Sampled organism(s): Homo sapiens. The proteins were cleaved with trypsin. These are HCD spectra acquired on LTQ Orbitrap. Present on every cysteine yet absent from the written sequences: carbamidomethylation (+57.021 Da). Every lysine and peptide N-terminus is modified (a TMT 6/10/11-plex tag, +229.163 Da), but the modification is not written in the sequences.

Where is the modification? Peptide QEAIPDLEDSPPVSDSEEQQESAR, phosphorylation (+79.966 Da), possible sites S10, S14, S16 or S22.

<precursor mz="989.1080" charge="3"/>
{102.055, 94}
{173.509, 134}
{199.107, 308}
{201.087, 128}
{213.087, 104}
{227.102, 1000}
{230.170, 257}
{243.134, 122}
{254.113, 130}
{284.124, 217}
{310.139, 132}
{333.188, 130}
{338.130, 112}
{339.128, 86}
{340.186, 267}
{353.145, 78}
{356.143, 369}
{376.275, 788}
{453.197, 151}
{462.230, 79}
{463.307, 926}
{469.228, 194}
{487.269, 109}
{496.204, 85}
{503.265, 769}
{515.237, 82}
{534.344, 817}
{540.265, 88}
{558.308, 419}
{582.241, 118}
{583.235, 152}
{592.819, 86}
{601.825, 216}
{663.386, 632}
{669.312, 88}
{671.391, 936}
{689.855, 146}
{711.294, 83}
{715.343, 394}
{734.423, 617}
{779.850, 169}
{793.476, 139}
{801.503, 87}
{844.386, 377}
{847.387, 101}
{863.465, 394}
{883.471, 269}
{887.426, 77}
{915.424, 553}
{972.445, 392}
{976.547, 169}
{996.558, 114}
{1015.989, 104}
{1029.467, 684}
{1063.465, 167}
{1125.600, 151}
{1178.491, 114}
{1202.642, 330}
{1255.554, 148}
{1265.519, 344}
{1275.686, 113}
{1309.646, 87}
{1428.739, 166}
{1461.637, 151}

The ion evidence from y14^2+ at 779.850, y11 at 1265.519 and y13 at 1461.637 matches a modified S10 and not a modification on S14. y14^2+ at 779.850, y9 at 1063.465 and y11 at 1265.519: consistent with S10, not with S16. On the basis of y14^2+ at 779.850, y9 at 1063.465 and y11 at 1265.519, the site that fits is S10, not S22. Site assignment: S10 (QEAIPDLEDS[Phospho]PPVSDSEEQQESAR).

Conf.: very high, 99%
Interpreted peaks: 102.06: imm E, 230.17: tag ion, 333.19: y3, 462.23: y4, 487.27: b2, 558.31: b3, 671.39: b4, 779.85: y14^2+, 847.39: y7, 883.47: b6, 996.56: b7, 1063.47: y9, 1125.60: b8, 1178.49: y10, 1255.55: y23-98^2+, 1265.52: y11, 1309.65: b10-98, 1461.64: y13